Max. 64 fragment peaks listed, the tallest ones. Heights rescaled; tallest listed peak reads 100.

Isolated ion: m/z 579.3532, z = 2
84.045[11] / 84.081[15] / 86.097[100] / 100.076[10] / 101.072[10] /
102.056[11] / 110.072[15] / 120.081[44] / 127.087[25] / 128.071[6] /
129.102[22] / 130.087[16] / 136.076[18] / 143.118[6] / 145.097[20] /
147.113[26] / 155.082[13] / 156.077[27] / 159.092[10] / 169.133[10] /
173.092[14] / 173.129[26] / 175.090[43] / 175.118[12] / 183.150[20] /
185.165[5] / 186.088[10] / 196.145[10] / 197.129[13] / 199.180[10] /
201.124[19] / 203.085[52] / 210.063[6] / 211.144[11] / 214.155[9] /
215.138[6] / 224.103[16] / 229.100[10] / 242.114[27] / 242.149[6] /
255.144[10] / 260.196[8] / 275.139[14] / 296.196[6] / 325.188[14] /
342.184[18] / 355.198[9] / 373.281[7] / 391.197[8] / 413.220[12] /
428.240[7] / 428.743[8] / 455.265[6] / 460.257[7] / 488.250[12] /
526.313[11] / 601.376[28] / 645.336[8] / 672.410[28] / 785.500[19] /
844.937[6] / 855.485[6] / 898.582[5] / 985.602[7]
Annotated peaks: 84.081 -> immonium K-NH3, 86.097 -> immonium L/I, 129.102 -> y1-H2O+, 130.087 -> y1-NH3+, 145.097 -> a2+, 147.113 -> y1+, 155.082 -> b2-H2O+, 173.092 -> b2+, 242.114 -> b3-H2O+, 260.196 -> y2+, 342.184 -> int PML, 355.198 -> b4-H2O+, 373.281 -> y3+, 413.220 -> int IAPM, 455.265 -> int PMLL, 601.376 -> y5+, 672.410 -> y6+, 785.500 -> y7+, 898.582 -> y8+, 985.602 -> y9+
Match: ATSLIAPMLLK [confident, 99%]
PTMs: none
Molecular formula: C53H96N12O14S
Precursor error: +2.5 ppm
From protein: Glutathione-independent glyoxalase DJR-1.1 (djr-1.1, P90994)
Precursor neutral mass: 1156.692 Da

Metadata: Organisms in this study: Caenorhabditis elegans and Homo sapiens. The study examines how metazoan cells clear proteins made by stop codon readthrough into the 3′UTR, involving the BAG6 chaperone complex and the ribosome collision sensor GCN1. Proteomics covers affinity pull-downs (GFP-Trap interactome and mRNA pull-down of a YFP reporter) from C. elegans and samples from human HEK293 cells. Protease used: trypsin. Mass spectrometer Q Exactive HF, fragmentation HCD.